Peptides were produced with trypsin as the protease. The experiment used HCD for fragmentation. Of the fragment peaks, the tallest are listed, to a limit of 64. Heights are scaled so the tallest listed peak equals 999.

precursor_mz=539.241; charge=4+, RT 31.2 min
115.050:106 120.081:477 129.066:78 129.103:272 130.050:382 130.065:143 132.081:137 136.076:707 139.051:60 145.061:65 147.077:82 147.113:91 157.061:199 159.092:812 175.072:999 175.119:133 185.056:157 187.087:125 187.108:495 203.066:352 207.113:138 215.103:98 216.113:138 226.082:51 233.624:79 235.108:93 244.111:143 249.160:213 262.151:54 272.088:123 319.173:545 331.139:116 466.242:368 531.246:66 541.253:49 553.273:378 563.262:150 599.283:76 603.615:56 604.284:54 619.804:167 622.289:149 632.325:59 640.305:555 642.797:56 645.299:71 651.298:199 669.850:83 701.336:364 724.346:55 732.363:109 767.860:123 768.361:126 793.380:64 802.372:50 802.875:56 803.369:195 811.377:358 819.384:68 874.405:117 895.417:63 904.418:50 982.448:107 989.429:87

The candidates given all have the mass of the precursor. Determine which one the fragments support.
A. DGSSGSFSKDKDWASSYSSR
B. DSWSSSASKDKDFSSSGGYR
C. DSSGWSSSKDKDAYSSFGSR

C, sequence DSSGWSSSKDKDAYSSFGSR. Tally of matched b and y ions: 5 for A, 4 for B and 18 for C.

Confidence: firm
Fragment assignments:
imm(F)	120.081
imm(Y)	136.076
int. SG	145.061
imm(W)	159.092
a2	175.072
y1	175.119
b2-H2O	185.056
b2	203.066
int. AY-CO	207.113
y4++	233.624
int. AY	235.108
y2	262.151
b3-H2O	272.088
y3	319.173
int. SGW	331.139
y4	466.242
y15+++	541.253
y5	553.273
y17+++	622.289
y6	640.305
y18+++	651.298
y13++	724.346
y14++	767.860
y14++ M+1	768.361
y15-H2O++	802.372
y15-H2O++ M+1	802.875
y7	803.369
y15++	811.377
y8	874.405
y16-H2O++	895.417
y16++	904.418
y9	989.429